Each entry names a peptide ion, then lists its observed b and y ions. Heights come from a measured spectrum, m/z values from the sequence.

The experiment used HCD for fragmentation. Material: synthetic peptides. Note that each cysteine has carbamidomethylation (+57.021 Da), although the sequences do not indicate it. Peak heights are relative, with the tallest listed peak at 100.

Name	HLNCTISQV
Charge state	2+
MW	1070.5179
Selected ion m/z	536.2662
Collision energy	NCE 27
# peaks
118.086;14 <y1>, 246.145;18 <y2>, 251.150;7 <b2>, 313.639;23 <b5++>, 333.177;29 <y3>, 365.193;3 <b3>,
370.181;13 <b6++>, 413.697;19 <b7++>, 446.261;1 <y4>, 477.727;4 <b8++>, 525.224;9 <b4>, 626.271;53 <b5>,
739.356;100 <b6>, 826.388;30 <b7>, 954.446;20 <b8>
$$$$

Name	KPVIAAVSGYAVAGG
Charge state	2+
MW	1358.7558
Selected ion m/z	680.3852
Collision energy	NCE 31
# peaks
133.061;15 <y2>, 204.098;39 <y3>, 226.155;2 <b2>, 303.166;8 <y4>, 325.223;5 <b3>, 340.229;1 <b7++>,
374.203;3 <y5>, 412.255;4 <b9++>, 438.307;8 <b4>, 493.787;27 <b10++>, 509.345;9 <b5>, 529.306;39 <b11++>,
578.840;7 <b12++>, 580.382;11 <b6>, 614.358;1 <b13++>, 679.450;19 <b7>, 766.482;7 <b8>, 823.504;29 <b9>,
986.567;35 <b10>, 1057.604;100 <b11>, 1156.672;27 <b12>, 1227.710;1 <b13>
$$$$

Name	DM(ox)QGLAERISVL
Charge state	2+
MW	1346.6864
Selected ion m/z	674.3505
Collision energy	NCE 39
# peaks
132.102;17 <y1>, 231.170;14 <y2>, 263.070;66 <b2>, 391.128;11 <b3>, 448.150;20 <b4>, 459.211;6 <b8++>,
587.388;28 <y5>, 716.430;27 <y6>, 787.467;86 <y7>, 900.551;37 <y8>, 917.415;8 <b8>, 957.573;100 <y9>,
1085.631;45 <y10>, 1117.531;3 <b10>
$$$$

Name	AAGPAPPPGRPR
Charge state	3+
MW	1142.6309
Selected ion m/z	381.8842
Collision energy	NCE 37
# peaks
143.081;19 <b2>, 175.119;3 <y1>, 200.103;3 <b3>, 243.151;1 <y4++>, 272.172;5 <y2>, 291.677;28 <y5++>,
297.156;1 <b4>, 340.204;100 <y6++>, 388.730;53 <y7++>, 424.248;14 <y8++>, 428.273;1 <y3>, 472.775;1 <y9++>,
485.294;3 <y4>, 501.286;3 <y10++>, 536.804;1 <y11++>, 582.347;43 <y5>, 679.400;39 <y6>, 776.453;8 <y7>,
847.490;3 <y8>
$$$$